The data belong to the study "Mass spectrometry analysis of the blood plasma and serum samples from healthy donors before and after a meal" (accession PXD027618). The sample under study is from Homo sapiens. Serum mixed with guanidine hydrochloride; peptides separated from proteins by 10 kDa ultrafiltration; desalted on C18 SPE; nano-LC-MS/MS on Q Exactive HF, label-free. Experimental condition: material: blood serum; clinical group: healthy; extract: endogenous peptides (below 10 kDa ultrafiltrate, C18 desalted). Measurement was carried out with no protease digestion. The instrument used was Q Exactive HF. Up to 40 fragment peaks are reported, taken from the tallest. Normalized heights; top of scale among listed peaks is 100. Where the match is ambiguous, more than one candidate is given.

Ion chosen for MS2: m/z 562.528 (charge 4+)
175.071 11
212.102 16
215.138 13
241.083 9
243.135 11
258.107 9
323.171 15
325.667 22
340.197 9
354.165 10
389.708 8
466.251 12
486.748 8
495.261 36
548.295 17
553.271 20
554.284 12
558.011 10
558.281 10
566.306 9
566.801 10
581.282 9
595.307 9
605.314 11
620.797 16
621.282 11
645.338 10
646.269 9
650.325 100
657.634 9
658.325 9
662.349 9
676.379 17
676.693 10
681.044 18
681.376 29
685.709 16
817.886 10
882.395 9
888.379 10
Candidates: {"QEILESEEKGDPNKPSGFRS": "highly likely"}
Modifications: none
Calculated monoisotopic mass: 2246.0815 Da
Intensity explained: 56%
Bond coverage: 8 of 19
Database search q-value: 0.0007
Protein match: PDZ and LIM domain protein 1 (PDLIM1, O00151)
Organism: Homo sapiens
Fragment matches: 553.271 y5; 650.325 y6; 325.667 y6²⁺; 389.708 y7²⁺; 495.261 y9²⁺; 581.282 y11²⁺; 645.338 y12²⁺; 817.886 y15²⁺; 258.107 b2; 486.748 y9-NH3²⁺; 241.083 b2-NH3; 354.165 b3-NH3; 595.307 b5-H2O; 620.797 b11-H2O²⁺; 621.282 b11-NH3²⁺; 212.102 int PN; 215.138 int EI-CO; 243.135 int EI; 340.197 int PNK